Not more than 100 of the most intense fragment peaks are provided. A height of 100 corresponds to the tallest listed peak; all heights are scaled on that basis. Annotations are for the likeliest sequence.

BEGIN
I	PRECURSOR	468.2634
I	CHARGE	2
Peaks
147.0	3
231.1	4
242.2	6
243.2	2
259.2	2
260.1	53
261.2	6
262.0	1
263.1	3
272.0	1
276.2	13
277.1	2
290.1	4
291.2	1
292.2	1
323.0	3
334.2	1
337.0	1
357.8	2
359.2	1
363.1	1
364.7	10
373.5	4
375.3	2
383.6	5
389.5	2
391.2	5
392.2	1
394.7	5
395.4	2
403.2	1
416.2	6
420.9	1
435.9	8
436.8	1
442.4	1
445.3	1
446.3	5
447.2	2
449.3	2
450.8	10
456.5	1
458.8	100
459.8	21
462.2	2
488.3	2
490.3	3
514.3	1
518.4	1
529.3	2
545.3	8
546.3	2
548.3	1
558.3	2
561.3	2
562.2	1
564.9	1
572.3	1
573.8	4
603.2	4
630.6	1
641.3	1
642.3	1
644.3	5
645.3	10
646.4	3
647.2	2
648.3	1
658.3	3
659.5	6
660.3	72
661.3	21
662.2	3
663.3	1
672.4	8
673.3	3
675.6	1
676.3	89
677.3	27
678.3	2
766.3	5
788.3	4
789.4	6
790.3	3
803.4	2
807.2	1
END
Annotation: y1 +K = 147.0 | y2 +L = 260.1 | y3 +D = 375.3 | y4 +A = 446.3 | y5 +V = 545.3 | y6 +D = 660.3 | y7 +K = 788.3 | y7++ = 394.7 | b2 +FK = 276.2 | b3 +D = 391.2 | b4 +V = 490.3 | b5 +A = 561.3 | b6 +D = 676.3 | b7 +L = 789.4 | y2-H2O = 242.2 | b6-H2O = 658.3 | a4 = 462.2 | prec-H2O++ = 458.8 | b3 iso1 = 392.2 | y4 iso1 = 447.2 | y5 iso1 = 546.3 | b5 iso1 = 562.2 | y6 iso1 = 661.3 | b6 iso1 = 677.3 | b7 iso1 = 790.3
Top candidate: FKDVADLK
Confidence: 99%
Other possibilities: n/a
PTMs: none | Formula: C43H70N10O13 | Calculated monoisotopic mass: 934.5124 Da | Intensity explained: 70% | Backbone bonds with an ion: 7 of 7 | Protein: glycine--tRNA ligase (KP509_20G009400, A0A8T2SFW8) | Organism: Ceratopteris richardii | Neutral mass: 934.512 Da

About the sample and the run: Taxonomy: Ceratopteris richardii. Recorded for this sample: run type: fraction series; material: frond extract; extract: native extract, size exclusion chromatography. Digestion protease: trypsin. Instrument of acquisition: Orbitrap Fusion. Expect fragment mass errors of up to 0.5 m/z.